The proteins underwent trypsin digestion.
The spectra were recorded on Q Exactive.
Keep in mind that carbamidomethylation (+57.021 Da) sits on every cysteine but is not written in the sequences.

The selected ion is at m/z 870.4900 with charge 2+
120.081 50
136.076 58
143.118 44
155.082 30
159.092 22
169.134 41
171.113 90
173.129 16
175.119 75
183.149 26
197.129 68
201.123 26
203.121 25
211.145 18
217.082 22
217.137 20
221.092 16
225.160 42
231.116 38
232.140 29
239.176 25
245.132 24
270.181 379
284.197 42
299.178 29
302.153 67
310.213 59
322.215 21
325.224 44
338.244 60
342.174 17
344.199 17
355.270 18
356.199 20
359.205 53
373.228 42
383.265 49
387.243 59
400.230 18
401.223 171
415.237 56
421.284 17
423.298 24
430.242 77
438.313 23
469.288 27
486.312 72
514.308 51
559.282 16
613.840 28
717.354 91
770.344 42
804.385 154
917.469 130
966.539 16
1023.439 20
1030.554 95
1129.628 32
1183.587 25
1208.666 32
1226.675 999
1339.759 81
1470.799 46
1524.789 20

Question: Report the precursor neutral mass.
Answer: First m/z − 1.00728, then × 2: 1738.965 Da.

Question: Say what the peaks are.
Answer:
- y1, 175.119
- y3, 359.205
- y4, 430.242
- y5, 559.282
- y7, 717.354
- y8, 804.385
- y9, 917.469
- y10, 1030.554
- y11, 1129.628
- y12, 1226.675
- y12^2, 613.840
- y13, 1339.759
- y14, 1470.799
- b2, 171.113
- b3, 270.181
- b4, 401.223
- b5, 514.308
- y3-17, 342.174
- y12-18, 1208.666
- a2, 143.118
- a4, 373.228
- a5, 486.312
- internal-PV-28, 169.134
- internal-LS-28, 173.129
- internal-LP-28, 183.149
- internal-PV, 197.129
- internal-LS, 201.123
- internal-VM-28, 203.121
- internal-LP, 211.145
- internal-ML-28, 217.137
- internal-VM, 231.116
- internal-ML, 245.132
- internal-LPV, 310.213
- internal-IVM, 344.199
- internal-LPVI, 423.298

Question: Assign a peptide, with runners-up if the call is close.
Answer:
- GIVMLPVILSGTEAPSR - 0.99